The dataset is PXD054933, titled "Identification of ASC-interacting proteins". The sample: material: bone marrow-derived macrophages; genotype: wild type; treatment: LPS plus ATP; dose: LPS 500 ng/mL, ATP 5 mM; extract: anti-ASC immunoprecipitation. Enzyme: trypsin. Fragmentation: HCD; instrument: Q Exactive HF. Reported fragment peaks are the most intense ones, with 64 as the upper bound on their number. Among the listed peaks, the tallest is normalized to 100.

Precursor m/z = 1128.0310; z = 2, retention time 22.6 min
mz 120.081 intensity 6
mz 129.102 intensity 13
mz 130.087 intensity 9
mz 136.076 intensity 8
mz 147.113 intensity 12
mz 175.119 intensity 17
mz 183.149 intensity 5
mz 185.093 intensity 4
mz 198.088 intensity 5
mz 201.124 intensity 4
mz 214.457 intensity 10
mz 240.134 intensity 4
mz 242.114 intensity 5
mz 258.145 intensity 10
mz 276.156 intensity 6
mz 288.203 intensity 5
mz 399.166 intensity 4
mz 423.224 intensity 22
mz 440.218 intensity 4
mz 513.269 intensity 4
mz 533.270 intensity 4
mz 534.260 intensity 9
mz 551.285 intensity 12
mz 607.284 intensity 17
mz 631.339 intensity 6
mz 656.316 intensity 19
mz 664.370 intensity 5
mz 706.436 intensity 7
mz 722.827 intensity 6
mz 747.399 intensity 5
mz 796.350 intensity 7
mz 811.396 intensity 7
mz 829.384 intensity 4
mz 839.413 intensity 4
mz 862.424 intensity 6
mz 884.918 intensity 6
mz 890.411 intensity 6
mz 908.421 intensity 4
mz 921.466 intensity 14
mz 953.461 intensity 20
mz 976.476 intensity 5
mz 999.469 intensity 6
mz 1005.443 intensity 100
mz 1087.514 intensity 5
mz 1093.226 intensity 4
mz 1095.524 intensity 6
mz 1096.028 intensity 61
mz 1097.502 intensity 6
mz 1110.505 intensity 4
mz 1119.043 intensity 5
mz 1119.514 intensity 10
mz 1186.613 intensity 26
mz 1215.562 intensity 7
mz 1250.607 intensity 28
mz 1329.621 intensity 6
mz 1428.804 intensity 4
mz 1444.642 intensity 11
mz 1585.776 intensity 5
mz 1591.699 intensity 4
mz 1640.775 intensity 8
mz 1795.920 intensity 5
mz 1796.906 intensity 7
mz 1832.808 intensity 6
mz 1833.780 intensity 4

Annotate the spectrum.
147.113 y1, 276.156 y2, 423.224 y3, 551.285 y4, 664.370 y5, 811.396 y6, 1250.607 y10, 953.461 y15(2+), 607.284 b5, 890.411 b7, 1005.443 b8, 1215.562 b10, 1329.621 b11, 1444.642 b12, 722.827 b12(2+), 1591.699 b13, 796.350 b13(2+), 1832.808 b15, 129.102 y1-H2O, 130.087 y1-NH3, 258.145 y2-H2O, 533.270 y4-H2O, 534.260 y4-NH3, 747.399 y6-CH4SO, 908.421 y7-H2O, 976.476 y8-CH4SO, 1186.613 y10-CH4SO, 921.466 y15-CH4SO(2+), 656.316 b11-H2O(2+), 1640.775 b14-CH4SO, 862.424 a7, 1096.028 parent-CH4SO(2+), 1119.514 parent-NH3(2+), 399.166 internal PWD, 120.081 immonium F

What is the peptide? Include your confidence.
FSDTRPWDPLNDM(+15.99)IQFEK
Chance of being right: 99%

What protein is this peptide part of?
Oxysterol-binding protein-related protein 8 (Osbpl8, B9EJ86), residues 745 to 762.

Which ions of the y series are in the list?
y1, y2, y3, y4, y5, y6, y10 and y15.

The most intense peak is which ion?
Assignment for m/z 1005.443: b8, i.e. the first 8 residues (FSDTRPWD), charge 1+.